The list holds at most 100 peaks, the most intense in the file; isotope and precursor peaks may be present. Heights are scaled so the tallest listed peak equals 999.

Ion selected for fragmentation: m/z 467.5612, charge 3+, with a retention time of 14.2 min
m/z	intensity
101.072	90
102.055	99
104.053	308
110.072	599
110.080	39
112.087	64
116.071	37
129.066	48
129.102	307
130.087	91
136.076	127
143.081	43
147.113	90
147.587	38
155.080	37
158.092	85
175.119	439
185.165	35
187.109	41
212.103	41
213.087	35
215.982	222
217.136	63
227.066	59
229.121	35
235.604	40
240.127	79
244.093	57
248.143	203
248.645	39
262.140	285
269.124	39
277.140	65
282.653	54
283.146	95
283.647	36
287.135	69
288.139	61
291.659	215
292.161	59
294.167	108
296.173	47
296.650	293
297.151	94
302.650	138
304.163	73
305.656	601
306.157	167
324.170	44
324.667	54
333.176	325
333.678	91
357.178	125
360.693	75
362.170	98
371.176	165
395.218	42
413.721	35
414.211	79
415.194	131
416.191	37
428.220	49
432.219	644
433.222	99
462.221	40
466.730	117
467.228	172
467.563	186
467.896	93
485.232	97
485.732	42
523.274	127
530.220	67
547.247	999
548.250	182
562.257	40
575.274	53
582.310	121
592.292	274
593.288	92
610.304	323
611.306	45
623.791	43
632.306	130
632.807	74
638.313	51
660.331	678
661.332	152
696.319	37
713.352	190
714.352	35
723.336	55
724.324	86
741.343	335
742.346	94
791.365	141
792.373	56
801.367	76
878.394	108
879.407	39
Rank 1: HRTQSMIDQER
Confidence: secure
PTMs: none
Calculated monoisotopic mass: 1399.6626 Da
Precursor mass error: -0.6 ppm
Cleavages seen: 10 of 10
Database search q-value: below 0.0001
Measured neutral mass: 1399.662 Da
Assignments: 547.247: y_4, 660.331: y_5, 432.219: y_3, 305.656: b_5++, 110.072: imm H, 175.119: y_1, 741.343: b_6, 610.304: b_5, 104.053: imm M, 296.650: b_5-H2O++, 262.140: b_4++, 592.292: b_5-H2O, 713.352: a_6, 467.563: precursor+++, 548.250: y_4 M+1, 306.157: b_5++ M+1, 371.176: b_6++, 661.332: y_5 M+1, 791.365: y_6, 415.194: y_3-NH3, 632.306: y_10++, 523.274: b_4, 357.178: IDQ internal, 582.310: a_5, 294.167: b_2, 878.394: y_7, 433.222: y_3 M+1, 102.055: imm E, 362.170: b_6-H2O++, 485.232: b_8++, 742.346: b_6 M+1, 297.151: b_5-H2O++ M+1, 467.896: precursor+++ M+1, 101.072: imm Q, 724.324: b_6-NH3, 158.092: y_1-NH3, 414.211: y_3-H2O, 632.807: y_10++ M+1, 304.163: y_2, 287.135: y_2-NH3, 530.220: y_4-NH3, 277.140: b_2-NH3, 112.087: imm R-NH3, 244.093: DQ internal, 792.373: y_6 M+1, 723.336: b_6-H2O, 611.306: b_5 M+1, 623.791: y_10-NH3++, 485.732: b_8++ M+1, 395.218: b_3, 147.587: b_2++, 714.352: a_6 M+1

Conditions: Organism: Echinococcus multilocularis. Sample details: material: metacestode vesicle tissue; method: nanoLC C18, Q Exactive, data-dependent label-free. The proteins had been digested by trypsin. Precursors were fragmented using HCD.